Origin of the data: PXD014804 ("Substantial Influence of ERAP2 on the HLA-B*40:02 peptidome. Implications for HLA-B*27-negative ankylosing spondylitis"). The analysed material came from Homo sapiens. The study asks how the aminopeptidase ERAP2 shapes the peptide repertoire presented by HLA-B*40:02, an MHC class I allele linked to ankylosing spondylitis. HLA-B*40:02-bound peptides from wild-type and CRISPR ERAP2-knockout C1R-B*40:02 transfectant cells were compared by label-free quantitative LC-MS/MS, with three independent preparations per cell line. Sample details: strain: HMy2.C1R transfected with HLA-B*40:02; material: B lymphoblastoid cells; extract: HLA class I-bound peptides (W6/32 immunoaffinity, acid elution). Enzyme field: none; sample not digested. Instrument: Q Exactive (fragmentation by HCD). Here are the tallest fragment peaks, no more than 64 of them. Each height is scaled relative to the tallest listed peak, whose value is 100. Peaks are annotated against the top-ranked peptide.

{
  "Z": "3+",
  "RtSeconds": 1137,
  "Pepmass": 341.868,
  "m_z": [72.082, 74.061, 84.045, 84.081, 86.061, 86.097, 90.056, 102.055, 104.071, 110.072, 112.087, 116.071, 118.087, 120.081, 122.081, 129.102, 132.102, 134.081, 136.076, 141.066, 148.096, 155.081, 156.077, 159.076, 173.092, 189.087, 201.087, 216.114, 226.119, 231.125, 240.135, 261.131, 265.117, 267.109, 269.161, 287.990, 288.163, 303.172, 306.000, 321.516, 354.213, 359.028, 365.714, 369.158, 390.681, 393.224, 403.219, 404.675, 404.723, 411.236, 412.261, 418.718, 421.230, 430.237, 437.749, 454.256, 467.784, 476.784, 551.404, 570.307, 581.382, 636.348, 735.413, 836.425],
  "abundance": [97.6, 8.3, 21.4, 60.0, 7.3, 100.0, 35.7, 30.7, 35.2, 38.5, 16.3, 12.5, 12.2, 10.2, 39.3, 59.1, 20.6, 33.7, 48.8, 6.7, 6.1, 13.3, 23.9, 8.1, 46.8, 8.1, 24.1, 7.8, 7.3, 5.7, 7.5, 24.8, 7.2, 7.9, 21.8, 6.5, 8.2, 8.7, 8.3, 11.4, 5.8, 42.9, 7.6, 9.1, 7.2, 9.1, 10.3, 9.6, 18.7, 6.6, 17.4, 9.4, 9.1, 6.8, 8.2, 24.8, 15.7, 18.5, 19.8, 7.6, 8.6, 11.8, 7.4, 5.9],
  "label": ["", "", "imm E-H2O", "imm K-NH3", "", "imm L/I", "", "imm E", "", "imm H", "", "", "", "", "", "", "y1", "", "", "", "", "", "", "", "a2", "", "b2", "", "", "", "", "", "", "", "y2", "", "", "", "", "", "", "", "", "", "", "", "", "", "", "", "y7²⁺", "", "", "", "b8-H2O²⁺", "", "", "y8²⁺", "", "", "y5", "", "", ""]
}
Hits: {"AENKAIKHL": "good, 90%"}
Organism: Homo sapiens; Order taken from the database: N3-K4, A5-K7